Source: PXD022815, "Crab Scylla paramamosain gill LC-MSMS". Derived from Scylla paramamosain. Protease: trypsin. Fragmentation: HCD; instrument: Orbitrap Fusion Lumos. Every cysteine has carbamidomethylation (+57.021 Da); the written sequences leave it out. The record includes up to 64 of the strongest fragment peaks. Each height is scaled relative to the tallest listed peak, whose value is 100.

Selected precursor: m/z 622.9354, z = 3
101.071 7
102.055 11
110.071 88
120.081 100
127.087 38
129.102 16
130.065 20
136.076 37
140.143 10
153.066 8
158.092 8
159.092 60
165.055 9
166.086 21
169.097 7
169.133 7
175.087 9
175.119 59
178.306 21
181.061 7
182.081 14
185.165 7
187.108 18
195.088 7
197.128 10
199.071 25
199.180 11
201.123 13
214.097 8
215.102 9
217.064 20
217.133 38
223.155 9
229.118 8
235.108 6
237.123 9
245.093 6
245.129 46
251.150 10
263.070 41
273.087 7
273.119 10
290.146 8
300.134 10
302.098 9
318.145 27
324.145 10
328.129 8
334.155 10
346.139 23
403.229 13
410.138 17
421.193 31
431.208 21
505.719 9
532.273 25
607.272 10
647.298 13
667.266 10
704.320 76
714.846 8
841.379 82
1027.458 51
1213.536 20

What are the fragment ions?
mz,ion
175.119,y1+
290.146,y2+
403.229,y3+
532.273,y4+
647.298,y5+
704.320,y6+
841.379,y7+
421.193,y7++
1027.458,y8+
1213.536,y9+
607.272,y9++
263.070,b2+
410.138,b3+
158.092,y1-NH3+
273.119,y2-NH3+
505.719,y8-NH3++
199.071,b2-CH4SO+
346.139,b3-CH4SO+
195.088,int HG
201.123,int ID-CO
217.133,int FP-CO
229.118,int ID
245.129,int FP
302.098,int GDE
324.145,int WH
334.155,int FW
431.208,int PFW
102.055,imm(E)
110.071,imm(H)
120.081,imm(F)
159.092,imm(W)

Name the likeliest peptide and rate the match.
M[Oxidation]DFPFWWHGDEIDR
Probability correct: 0.99

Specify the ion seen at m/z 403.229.
Ion y3+ is the peak at m/z 403.229: the last 3 residues (IDR), charge 1+.